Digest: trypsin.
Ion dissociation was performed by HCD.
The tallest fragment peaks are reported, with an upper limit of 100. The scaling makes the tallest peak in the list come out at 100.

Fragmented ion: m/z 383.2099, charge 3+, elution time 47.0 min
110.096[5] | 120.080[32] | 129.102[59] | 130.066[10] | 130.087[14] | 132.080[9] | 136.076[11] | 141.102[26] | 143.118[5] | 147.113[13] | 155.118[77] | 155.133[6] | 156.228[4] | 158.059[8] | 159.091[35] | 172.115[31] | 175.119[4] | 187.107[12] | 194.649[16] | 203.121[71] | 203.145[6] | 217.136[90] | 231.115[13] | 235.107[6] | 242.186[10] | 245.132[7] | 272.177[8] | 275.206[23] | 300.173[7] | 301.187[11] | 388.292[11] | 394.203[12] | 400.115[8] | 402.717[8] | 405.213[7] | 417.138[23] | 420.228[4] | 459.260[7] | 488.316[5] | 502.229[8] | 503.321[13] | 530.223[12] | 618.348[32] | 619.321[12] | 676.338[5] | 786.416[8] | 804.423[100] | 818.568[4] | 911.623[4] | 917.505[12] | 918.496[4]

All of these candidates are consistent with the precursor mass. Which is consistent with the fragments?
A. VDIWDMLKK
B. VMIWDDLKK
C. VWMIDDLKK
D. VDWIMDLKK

B, i.e. VMIWDDLKK. Matched ions (b and y): 4 for A, 11 for B, 6 for C and 5 for D.

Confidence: near certain
Marked peaks: 147.113 y1 +K, 275.206 y2 +K, 388.292 y3 +L, 194.649 y3^2, 503.321 y4 +D, 618.348 y5 +D, 804.423 y6 +W, 402.717 y6^2, 917.505 y7 +I, 459.260 y7^2, 231.115 b2 +VM, 129.102 y1-18, 130.087 y1-17, 786.416 y6-18, 394.203 y6-17^2, 203.121 a2, 217.136 int. MI-28, 242.186 int. LK, 245.132 int. MI, 272.177 int. IW-28, 300.173 int. IW, 417.138 int. WDD, 530.223 int. IWDD, 159.091 Imm-W